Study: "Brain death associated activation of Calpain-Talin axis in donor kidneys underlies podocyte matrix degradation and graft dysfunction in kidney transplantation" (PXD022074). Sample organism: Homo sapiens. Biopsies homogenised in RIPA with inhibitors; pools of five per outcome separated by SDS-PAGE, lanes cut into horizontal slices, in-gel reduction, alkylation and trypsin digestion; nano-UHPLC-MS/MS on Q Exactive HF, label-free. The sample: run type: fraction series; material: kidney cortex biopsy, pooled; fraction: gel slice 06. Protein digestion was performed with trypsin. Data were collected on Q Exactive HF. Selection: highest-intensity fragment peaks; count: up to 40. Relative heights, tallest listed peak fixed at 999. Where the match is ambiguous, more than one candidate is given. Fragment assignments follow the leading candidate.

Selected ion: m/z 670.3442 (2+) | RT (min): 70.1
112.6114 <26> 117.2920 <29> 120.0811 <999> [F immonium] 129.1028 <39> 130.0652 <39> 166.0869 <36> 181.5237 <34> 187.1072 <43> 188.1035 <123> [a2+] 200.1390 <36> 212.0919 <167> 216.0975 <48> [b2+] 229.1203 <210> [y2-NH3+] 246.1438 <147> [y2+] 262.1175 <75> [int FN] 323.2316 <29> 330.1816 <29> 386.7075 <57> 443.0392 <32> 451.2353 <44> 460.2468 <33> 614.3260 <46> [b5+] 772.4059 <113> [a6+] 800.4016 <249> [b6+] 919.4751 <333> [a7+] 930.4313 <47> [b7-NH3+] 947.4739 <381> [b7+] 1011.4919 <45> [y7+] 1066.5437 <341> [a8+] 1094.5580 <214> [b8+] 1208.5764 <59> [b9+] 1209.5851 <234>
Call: NTIREWFFNL 0.99
Modifications: none
Chemical formula: C64H90N16O16
Monoisotopic mass: 1338.6721 Da
Mass error: +1.3 ppm
Share of listed intensity explained: 79%
Backbone bonds with an ion: 7 of 9
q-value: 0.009
From protein: Glutamyl aminopeptidase (ENPEP, Q07075)
Precursor neutral mass: 1338.674 Da
Cleavage: one end was not made by the enzyme
Order not fixed by the main ion series: N1-T2, R4-E5